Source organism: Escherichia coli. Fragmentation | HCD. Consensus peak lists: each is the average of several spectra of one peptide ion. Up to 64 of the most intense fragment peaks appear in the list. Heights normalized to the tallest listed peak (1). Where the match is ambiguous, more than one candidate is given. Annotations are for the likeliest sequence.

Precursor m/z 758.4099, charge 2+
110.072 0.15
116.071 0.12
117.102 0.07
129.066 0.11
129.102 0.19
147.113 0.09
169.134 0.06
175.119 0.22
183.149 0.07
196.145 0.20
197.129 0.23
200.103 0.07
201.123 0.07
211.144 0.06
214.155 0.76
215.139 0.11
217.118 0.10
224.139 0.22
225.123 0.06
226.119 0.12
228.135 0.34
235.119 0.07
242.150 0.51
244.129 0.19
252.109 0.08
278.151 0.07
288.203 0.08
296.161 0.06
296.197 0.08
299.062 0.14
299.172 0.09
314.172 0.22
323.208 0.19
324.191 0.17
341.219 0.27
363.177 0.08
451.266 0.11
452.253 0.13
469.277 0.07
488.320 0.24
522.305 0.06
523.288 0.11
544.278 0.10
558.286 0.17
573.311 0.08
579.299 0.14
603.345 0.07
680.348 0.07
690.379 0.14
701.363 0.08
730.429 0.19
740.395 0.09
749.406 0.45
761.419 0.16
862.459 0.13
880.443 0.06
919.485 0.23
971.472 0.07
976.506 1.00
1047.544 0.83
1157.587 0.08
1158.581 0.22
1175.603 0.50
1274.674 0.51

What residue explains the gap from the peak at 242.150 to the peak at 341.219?
The gap equals 99.069 and corresponds to valine (V), which has a residue mass of 99.068.

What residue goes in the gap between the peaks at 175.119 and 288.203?
The gap amounts to 113.084; the matching residue is leucine or isoleucine (L/I) at residue mass 113.084.

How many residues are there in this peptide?
Length: 15 residues.

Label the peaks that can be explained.
175.119 is y1 +R | 288.203 is y2 +I | 488.320 is y4 +TV | 603.345 is y5 +D | 690.379 is y6 +S | 761.419 is y7 +A | 862.459 is y8 +T | 919.485 is y9 +G | 976.506 is y10 +G | 1047.544 is y11 +A | 1175.603 is y12 +Q | 1274.674 is y13 +V | 242.150 is b2 +QI | 341.219 is b3 +V | 469.277 is b4 +Q | 1157.587 is y12-18 | 1158.581 is y12-17 | 579.299 is y12-18^2+ | 224.139 is b2-18 | 225.123 is b2-17 | 323.208 is b3-18 | 324.191 is b3-17 | 451.266 is b4-18 | 452.253 is b4-17 | 522.305 is b5-18 | 523.288 is b5-17 | 214.155 is a2 | 749.406 is precursor-18^2+ | 129.066 is int AG | 200.103 is int QA | 201.123 is int TV | 228.135 is int VQ | 299.172 is int VQA

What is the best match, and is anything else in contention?
QIVQAGGTASDTVIR (prob. 99%)

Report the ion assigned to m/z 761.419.
The ion y7 gives the peak at m/z 761.419; it corresponds to the last 7 residues (ASDTVIR), charge 1+.

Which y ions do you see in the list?
y1, y2, y4, y5, y6, y7, y8, y9, y10, y11, y12 and y13.

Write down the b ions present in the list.
b2, b3 and b4.

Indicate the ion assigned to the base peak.
m/z 976.506 represents y10, namely the last 10 residues (GGTASDTVIR), charge 1+.